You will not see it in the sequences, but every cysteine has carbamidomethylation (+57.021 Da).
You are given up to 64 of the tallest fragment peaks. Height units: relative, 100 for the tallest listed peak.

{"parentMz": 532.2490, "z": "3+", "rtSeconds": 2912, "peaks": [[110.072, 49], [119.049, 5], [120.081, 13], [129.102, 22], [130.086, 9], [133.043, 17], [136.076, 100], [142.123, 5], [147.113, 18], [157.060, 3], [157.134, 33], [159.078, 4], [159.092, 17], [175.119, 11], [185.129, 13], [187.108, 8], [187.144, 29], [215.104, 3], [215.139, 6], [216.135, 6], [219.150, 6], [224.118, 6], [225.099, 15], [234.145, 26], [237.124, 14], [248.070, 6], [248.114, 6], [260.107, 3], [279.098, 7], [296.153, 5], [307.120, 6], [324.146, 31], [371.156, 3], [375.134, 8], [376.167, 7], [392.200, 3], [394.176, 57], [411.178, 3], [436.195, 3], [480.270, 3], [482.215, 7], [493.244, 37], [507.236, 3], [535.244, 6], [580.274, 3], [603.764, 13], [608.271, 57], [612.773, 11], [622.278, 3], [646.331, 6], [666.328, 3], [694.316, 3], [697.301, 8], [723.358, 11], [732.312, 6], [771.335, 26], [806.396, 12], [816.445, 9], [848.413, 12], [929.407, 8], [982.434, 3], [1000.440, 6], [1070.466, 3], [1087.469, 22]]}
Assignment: LAWHSAGTYDVCSK [99%]
Precursor mass error: +0.4 ppm
Matched intensity: 79%
Stretches of unproven order: L1-A2
Peak annotations:
| m/z | ion |
|---|---|
| 110.072 | Imm-H |
| 129.102 | y1-H2O+ |
| 130.086 | y1-NH3+ |
| 133.043 | Imm-C(cam) |
| 136.076 | Imm-Y |
| 147.113 | y1+ |
| 157.134 | a2+ |
| 159.078 | SA internal |
| 159.092 | Imm-W |
| 185.129 | b2+ |
| 187.108 | DV-CO internal |
| 215.104 | DV internal |
| 216.135 | y2-H2O+ |
| 225.099 | HS internal |
| 234.145 | y2+ |
| 248.070 | CS internal |
| 260.107 | VC internal |
| 279.098 | YD internal |
| 296.153 | WH-CO internal |
| 324.146 | WH internal |
| 375.134 | DVC internal |
| 376.167 | y3-H2O+ |
| 394.176 | y3+ |
| 411.178 | WHS internal |
| 482.215 | AWHS internal |
| 493.244 | y4+ |
| 603.764 | y11-H2O++ |
| 608.271 | y5+ |
| 612.773 | y11++ |
| 697.301 | y12-NH3++ |
| 723.358 | b7+ |
| 771.335 | y6+ |
| 806.396 | b8-H2O+ |
| 929.407 | y8+ |
| 982.434 | y9-H2O+ |
| 1000.440 | y9+ |
| 1087.469 | y10+ |

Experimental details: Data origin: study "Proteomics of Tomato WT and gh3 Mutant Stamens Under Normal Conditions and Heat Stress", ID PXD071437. The sample was obtained from Solanum lycopersicum. The sample: strain: Micro-Tom; material: stamens from 10 mm floral buds. The protease here was trypsin. Acquisition instrument: Q Exactive.